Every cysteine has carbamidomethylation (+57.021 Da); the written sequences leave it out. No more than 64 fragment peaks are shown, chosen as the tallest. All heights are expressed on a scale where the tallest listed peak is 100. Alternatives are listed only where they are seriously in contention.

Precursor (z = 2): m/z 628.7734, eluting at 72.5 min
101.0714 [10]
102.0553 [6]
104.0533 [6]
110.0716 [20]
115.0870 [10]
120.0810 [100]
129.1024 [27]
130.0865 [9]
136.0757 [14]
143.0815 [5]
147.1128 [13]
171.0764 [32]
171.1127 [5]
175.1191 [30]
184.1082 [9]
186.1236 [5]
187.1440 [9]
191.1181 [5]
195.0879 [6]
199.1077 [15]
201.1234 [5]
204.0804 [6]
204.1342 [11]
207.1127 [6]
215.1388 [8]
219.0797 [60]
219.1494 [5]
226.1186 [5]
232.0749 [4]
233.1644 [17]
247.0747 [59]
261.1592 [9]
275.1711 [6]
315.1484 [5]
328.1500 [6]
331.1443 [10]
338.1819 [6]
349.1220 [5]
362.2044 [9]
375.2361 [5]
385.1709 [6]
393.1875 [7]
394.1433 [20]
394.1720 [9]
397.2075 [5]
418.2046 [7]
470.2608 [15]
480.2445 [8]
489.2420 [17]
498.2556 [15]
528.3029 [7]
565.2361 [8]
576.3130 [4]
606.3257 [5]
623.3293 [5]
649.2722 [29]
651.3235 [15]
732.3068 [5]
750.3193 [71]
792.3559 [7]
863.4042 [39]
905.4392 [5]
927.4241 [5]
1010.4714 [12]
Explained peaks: y1 175.1191, y3 418.2046, y4 489.2420, y5 649.2722, y6 750.3193, y7 863.4042, y8 1010.4714, b2 247.0747, b3 394.1433, y6-H2O 732.3068, a2 219.0797, internal-LT-CO 187.1440, internal-CA-CO 204.0804, internal-LT 215.1388, internal-CA 232.0749, internal-FL-CO 233.1644, internal-FL 261.1592, imm. Q 101.0714, imm. M 104.0533, imm. F 120.0810
Putative peptide: DMFLTCAQDR
Match confidence: 99%
Next best: -
Theoretical neutral mass: 1255.5325 Da | Intensity explained: 57% | Protein match: Echinoderm microtubule-associated protein-like 4 (LOC127361214, A0A8P4GBP2) | Organism: Dicentrarchus labrax | Neutral mass: 1255.532 Da | Order not fixed by the main ion series: D1-M2, Q8-D9
Looks chimeric with: REAFFPFSAGK, 2+, precursor 628.83. Ions: y1 147.1128, y2 204.1342, y3 275.1711, y4 362.2044, y6 606.3257, b5 651.3235

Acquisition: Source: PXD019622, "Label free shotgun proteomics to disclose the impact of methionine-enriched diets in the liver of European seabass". The sample material stems from Dicentrarchus labrax. Experimental condition: material: liver; time: 85 days of feeding. The protease used was trypsin. The mass spectrometer used for acquisition was Q Exactive.